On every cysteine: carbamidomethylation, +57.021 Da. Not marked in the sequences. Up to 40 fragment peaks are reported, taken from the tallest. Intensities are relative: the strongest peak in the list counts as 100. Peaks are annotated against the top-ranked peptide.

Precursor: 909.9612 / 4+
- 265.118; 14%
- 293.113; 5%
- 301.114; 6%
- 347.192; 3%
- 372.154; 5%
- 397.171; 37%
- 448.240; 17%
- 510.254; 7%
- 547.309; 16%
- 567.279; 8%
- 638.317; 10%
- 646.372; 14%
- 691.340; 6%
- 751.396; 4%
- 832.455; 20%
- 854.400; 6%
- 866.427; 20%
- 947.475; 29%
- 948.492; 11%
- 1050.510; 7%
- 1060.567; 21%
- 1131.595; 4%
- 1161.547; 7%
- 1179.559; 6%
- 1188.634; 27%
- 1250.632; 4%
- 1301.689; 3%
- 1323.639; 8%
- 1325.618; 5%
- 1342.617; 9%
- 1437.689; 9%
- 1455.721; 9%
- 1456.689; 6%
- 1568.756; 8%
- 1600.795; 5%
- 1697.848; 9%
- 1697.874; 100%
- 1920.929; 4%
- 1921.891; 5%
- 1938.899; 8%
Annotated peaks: 1697.874: y(16), 397.171: int PPSD, 947.475: y(8), 1188.634: y(11), 1060.567: y(9), 832.455: y(7), 448.240: y(4), 547.309: y(5), 646.372: y(6), 265.118: a(2), 1455.721: b(12), 1342.617: b(11), 1437.689: b(12)-H2O, 567.279: int PPSDLG, 1161.547: b(10)-H2O, 510.254: int PPSDL, 301.114: int NEG, 1179.559: b(10), 691.340: int PEHVDI, 1600.795: y(15), 293.113: b(2), 372.154: b(3)-H2O, 1131.595: y(10), 1301.689: y(12), 347.192: y(3)
Peptide call: EYPVPEHVDIYLLNEGAPPSDLGALDWVVTEAK
Est. probability: 99%
Lower-ranked matches: none
Formula: C167H250N38O53
Monoisotopic mass: 3635.8035 Da
Precursor error: +3.3 ppm
Share of listed intensity explained: 77%
Backbone bonds with an ion: 16 of 32
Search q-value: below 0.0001
Protein match: ABC transporter domain-containing protein (SMACR_05099, A0A8S8ZWU8)
Organism: Sordaria macrospora
Precursor neutral mass: 3635.816 Da

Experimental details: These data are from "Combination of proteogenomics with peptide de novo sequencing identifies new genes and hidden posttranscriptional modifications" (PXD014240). Derived from Sordaria macrospora. Conditions of this sample: strain: R19027 (wild type); genotype: wild type; genome: PRJNA391581; material: mycelium; time: 7 days; medium: BMM liquid medium; method: trypsin digestion, pH 8. The enzyme used for digestion was trypsin.